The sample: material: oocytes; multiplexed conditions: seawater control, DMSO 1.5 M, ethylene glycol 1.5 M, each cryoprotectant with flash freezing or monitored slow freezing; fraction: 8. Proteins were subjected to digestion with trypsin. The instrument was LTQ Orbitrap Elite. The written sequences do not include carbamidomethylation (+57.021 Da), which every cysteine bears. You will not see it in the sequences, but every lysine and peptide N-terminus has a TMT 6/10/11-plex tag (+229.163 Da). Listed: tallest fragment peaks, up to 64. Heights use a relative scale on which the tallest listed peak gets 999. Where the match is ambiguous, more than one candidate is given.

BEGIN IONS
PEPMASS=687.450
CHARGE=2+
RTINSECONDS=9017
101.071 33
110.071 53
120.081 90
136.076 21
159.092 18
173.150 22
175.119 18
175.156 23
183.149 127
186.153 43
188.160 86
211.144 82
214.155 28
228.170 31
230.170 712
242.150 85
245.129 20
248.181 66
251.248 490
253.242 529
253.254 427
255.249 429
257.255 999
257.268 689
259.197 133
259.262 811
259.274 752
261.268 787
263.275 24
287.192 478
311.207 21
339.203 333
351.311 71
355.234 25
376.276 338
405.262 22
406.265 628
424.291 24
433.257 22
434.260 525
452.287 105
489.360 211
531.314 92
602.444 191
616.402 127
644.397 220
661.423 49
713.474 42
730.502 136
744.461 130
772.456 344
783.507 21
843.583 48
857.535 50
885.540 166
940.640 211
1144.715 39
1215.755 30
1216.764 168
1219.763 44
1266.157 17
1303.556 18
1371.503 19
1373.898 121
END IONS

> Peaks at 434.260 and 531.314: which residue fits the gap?
The difference is 97.054, which corresponds to proline (P), residue mass 97.053.

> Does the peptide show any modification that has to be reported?
No, nothing to report.

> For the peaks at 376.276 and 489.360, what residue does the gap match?
With a residue mass of 113.084, leucine or isoleucine (L/I) matches the gap of 113.084.

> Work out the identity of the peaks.
| m/z | ion |
|---|---|
| 376.276 | y1 |
| 489.360 | y2 |
| 602.444 | y3 |
| 730.502 | y4 |
| 843.583 | y5 |
| 940.640 | y6 |
| 287.192 | b1 |
| 434.260 | b2 |
| 531.314 | b3 |
| 644.397 | b4 |
| 772.456 | b5 |
| 885.540 | b6 |
| 713.474 | y4-NH3 |
| 259.197 | a1 |
| 406.265 | a2 |
| 616.402 | a4 |
| 744.461 | a5 |
| 1373.898 | p |
| 339.203 | internal-PLQ |
| 355.234 | internal-LQL |
| 452.287 | internal-PLQL |
| 101.071 | immonium Q |
| 120.081 | immonium F |
| 230.170 | intact tag |

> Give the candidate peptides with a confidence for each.
1) GFPLQLIK	secure

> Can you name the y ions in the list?
y1, y2, y3, y4, y5 and y6.